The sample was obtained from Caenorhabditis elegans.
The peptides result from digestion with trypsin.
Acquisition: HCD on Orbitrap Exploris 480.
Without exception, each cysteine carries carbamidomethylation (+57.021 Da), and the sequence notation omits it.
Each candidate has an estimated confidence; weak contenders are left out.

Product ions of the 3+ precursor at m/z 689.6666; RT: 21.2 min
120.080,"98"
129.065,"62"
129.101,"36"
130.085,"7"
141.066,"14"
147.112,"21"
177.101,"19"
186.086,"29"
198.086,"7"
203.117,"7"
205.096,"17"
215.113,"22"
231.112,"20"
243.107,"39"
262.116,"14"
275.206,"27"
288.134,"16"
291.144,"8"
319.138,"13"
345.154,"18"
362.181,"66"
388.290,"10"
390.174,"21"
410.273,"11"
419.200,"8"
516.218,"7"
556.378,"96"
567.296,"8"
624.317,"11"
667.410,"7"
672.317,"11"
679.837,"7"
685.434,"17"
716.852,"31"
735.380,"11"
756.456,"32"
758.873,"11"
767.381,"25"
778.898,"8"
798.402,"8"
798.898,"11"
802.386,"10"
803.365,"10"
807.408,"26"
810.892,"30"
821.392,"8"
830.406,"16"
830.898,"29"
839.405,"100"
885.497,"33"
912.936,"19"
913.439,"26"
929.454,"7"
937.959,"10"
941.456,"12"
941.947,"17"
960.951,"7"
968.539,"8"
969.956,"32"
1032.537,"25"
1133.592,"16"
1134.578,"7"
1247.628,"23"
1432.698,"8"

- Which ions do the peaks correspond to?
  147.112 y1+, 275.206 y2+, 388.290 y3+, 556.378 y5+, 685.434 y6+, 756.456 y7+, 885.497 y8+, 1032.537 y9+, 1133.592 y10+, 567.296 y10++, 1247.628 y11+, 624.317 y11++, 1432.698 y13+, 716.852 y13++, 767.381 y14++, 810.892 y15++, 839.405 y16++, 912.936 y17++, 941.456 y18++, 969.956 y19++, 129.065 b2+, 186.086 b3+, 243.107 b4+, 390.174 b5+, 960.951 b20++, 129.101 y1-H2O+, 130.085 y1-NH3+, 667.410 y6-H2O+, 968.539 y9-CH4SO+, 679.837 y12-NH3++, 735.380 y14-CH4SO++, 758.873 y14-NH3++, 778.898 y15-CH4SO++, 802.386 y15-NH3++, 807.408 y16-CH4SO++, 830.406 y16-H2O++, 830.898 y16-NH3++, 937.959 y19-CH4SO++, 516.218 b7-H2O+, 215.113 a4+, 362.181 a5+, 177.101 int. GF-CO, 205.096 int. GF, 262.116 int. GGF, 319.138 int. GGFG, 410.273 int. PALK, 120.080 immonium F, 913.439 y17++ iso1

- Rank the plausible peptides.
  GAGGFGSTGQNTM[+15.9949]EAEPALKK
Est. probability: 99%
Lower-ranked matches: none

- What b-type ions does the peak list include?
  b2, b3, b4, b5 and b20.

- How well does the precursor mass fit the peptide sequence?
  Theory gives m/z 689.6652; the error is then +2.0 ppm.

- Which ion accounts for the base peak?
  The annotation at m/z 839.405 is y16++, which stands for the last 16 residues (GSTGQNTMEAEPALKK), charge 2+.